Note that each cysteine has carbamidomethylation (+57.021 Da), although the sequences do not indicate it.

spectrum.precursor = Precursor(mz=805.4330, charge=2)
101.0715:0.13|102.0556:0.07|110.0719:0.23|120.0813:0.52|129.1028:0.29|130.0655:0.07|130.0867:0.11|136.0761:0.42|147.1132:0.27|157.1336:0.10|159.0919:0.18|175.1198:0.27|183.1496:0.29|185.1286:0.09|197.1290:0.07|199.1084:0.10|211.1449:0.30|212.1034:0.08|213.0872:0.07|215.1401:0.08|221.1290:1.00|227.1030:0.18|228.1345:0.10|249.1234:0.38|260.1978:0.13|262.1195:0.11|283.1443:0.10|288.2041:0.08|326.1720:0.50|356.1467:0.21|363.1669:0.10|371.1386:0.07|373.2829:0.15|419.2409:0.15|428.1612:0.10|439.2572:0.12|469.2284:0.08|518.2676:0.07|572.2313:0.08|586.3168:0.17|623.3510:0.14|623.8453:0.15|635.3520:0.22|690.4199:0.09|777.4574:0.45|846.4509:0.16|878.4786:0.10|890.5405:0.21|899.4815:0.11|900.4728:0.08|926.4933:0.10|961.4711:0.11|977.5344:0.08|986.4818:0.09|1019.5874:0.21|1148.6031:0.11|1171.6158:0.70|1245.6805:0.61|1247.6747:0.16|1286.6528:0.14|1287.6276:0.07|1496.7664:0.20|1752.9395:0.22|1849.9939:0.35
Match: IPLDPLDNAELMLR, confident
Formula: C71H120N18O22S
Precursor mass error: -1.9 ppm
Share of listed intensity explained: 27%
Cleavages seen: 10 of 13
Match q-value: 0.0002
Protein's organism: Trypanosoma brucei
Measured neutral mass: 1608.851 Da
Assigned peaks:
175.1198 y1
288.2041 y2
419.2409 y3
846.4509 y7
961.4711 y8
1171.6158 y10
586.3168 y10^2+
1286.6528 y11
1496.7664 y13
211.1449 b2
439.2572 b4
878.4786 b8
183.1496 a2
326.1720 internal PLD
102.0556 imm. E

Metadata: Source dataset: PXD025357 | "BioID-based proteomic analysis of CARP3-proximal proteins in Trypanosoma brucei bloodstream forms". Source organism: Trypanosoma brucei. The study asks which proteins lie close to the flagellar tip protein CARP3, which is needed for social motility and tsetse fly salivary gland colonization in Trypanosoma brucei. Experimental condition: material: cells; time: bloodstream form. The sample was digested using trypsin. Instrument used: Q Exactive. Charge deconvolution was applied to those fragments whose charge was readable.